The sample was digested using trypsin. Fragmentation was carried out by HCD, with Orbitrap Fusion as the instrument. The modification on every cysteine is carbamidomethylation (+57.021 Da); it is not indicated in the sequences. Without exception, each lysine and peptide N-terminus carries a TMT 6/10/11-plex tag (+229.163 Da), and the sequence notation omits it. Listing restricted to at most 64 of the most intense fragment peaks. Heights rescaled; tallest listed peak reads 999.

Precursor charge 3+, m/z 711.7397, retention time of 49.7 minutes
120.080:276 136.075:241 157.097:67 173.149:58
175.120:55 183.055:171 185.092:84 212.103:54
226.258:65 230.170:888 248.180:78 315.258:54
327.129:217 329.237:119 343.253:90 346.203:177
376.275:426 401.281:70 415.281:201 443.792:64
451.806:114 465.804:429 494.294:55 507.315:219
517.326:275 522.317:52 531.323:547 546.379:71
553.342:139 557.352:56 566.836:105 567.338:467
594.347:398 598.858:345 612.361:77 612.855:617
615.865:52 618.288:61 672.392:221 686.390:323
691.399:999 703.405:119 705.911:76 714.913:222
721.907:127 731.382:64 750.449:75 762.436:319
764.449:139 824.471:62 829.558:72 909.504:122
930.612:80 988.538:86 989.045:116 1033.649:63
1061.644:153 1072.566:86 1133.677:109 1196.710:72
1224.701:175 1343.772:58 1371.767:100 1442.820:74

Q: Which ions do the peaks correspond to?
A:
y(1) +K: 376.275
y(2) +M: 507.315
y(3) +S: 594.347
y(4) +P: 691.399
y(4)^2: 346.203
y(5) +A: 762.436
y(6) +F: 909.504
y(7) +Y: 1072.566
b(1) +I: 343.253
b(3) +KE: 829.558
b(3)^2: 415.281
b(4)^2 +T: 465.804
b(5) +M: 1061.644
b(5)^2: 531.323
b(6) +Y: 1224.701
b(6)^2: 612.855
b(7) +F: 1371.767
b(7)^2: 686.390
b(8) +A: 1442.820
b(8)^2: 721.907
b(5)-H2O^2: 522.317
a(1): 315.258
a(5): 1033.649
a(6): 1196.710
a(7): 1343.772
internal PS-CO: 157.097
internal PS: 185.092
immonium F: 120.080
immonium Y: 136.075
whole tag: 230.170

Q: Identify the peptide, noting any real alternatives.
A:
#1 IKETMYFAPSMK | 0.99

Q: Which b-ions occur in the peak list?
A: b1, b3, b4, b5, b6, b7 and b8.

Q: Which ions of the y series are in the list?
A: y1, y2, y3, y4, y5, y6 and y7.

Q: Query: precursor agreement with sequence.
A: Taking 711.7400 as the calculated m/z, the error equals -0.5 ppm.

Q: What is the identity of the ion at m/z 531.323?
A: m/z 531.323 is labelled b(5)^2, which refers to the first 5 residues (IKETM), charge 2+.